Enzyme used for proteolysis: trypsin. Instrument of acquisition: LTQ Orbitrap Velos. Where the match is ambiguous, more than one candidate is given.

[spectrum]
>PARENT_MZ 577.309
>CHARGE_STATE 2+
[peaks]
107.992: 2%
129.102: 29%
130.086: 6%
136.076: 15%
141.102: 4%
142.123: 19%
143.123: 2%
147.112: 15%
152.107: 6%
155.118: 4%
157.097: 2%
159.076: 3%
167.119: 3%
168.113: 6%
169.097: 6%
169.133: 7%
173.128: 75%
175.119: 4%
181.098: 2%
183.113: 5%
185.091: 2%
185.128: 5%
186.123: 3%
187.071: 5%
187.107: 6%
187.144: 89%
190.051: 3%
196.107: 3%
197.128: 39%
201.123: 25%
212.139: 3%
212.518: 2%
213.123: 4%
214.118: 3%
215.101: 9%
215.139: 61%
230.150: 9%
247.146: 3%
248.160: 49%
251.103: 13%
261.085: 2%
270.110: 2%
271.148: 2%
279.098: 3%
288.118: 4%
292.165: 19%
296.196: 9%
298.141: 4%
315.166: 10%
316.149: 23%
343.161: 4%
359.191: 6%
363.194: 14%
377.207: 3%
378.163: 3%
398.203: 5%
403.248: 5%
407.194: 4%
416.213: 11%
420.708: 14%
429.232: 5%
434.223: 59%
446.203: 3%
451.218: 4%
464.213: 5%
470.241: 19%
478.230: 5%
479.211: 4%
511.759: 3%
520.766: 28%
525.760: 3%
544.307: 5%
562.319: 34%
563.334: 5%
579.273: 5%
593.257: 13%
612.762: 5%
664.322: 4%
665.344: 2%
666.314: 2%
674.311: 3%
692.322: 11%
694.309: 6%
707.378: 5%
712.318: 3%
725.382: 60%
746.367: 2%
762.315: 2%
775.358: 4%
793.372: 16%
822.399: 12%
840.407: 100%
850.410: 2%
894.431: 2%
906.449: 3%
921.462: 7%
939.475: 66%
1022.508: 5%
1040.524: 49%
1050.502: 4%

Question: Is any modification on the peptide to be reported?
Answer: No, nothing to report.

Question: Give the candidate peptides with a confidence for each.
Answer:
1. ITVDYKGETK [high, 99%]

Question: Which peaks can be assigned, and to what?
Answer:
  840.407 y7
  187.144 a2
  173.128 TV-CO internal
  939.475 y8
  215.139 b2
  725.382 y6
  434.223 y4
  1040.524 y9
  248.160 y2
  197.128 b2-H2O
  562.319 y5
  129.102 y1-H2O
  520.766 y9++
  201.123 TV internal
  316.149 TVD internal
  470.241 y8++
  292.165 YK internal
  136.076 imm. Y
  147.112 y1
  420.708 y7++
  363.194 y6++
  251.103 DY-CO internal
  822.399 y7-H2O
  416.213 y4-H2O
  315.166 KGE internal
  215.101 VD internal
  296.196 b3-H2O
  230.150 y2-H2O
  921.462 y8-H2O
  187.107 VD-CO internal
  130.086 y1-NH3
  359.191 y3-H2O
  464.213 DYKG internal
  1022.508 y9-H2O
  544.307 y5-H2O
  187.071 GE internal
  183.113 TV-H2O internal
  478.230 YKGE internal
  429.232 b4
  479.211 TVDY internal
  298.141 TVD-H2O internal
  407.194 DYK internal
  288.118 GET internal
  186.123 KG internal
  511.759 y9-H2O++
  906.449 b8
  159.076 GE-CO internal
  279.098 DY internal
  378.163 VDY internal
  270.110 GET-H2O internal

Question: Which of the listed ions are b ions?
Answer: b2, b4 and b8.

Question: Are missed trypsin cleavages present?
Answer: After K6; 1 in total.